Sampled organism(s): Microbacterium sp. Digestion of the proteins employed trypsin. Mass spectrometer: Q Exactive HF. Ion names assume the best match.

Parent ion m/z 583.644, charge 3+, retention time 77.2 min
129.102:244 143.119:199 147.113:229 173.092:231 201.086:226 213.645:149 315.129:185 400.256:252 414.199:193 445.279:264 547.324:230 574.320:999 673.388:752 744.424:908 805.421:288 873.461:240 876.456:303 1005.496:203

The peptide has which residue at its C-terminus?
K, that is, lysine.

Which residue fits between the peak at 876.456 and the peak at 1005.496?
The distance between the peaks is 129.040, which fits the residue mass of glutamate (E), 129.043.

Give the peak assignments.
129.102	y(1)-18
147.113	y(1)
173.092	internal-AE-28
201.086	internal-AE
315.129	internal-ENA
400.256	b(4)
414.199	internal-AVEN
445.279	y(4)
547.324	b(5)
574.320	y(5)
673.388	y(6)
744.424	y(7)
805.421	b(8)
873.461	y(8)
876.456	b(9)
1005.496	b(10)

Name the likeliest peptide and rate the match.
{"KSALFNSGAEAVENAIK": 0.99}

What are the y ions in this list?
y1, y4, y5, y6, y7 and y8.

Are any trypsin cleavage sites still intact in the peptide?
The chain stayed uncut after K1, which makes 1.

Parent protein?
4-aminobutyrate aminotransferase (gabT, A0A4Y4B4Y3, Microbacterium maritypicum), residues 133 to 149.

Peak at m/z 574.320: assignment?
m/z 574.320 is y(5): the last 5 residues (ENAIK), charge 1+.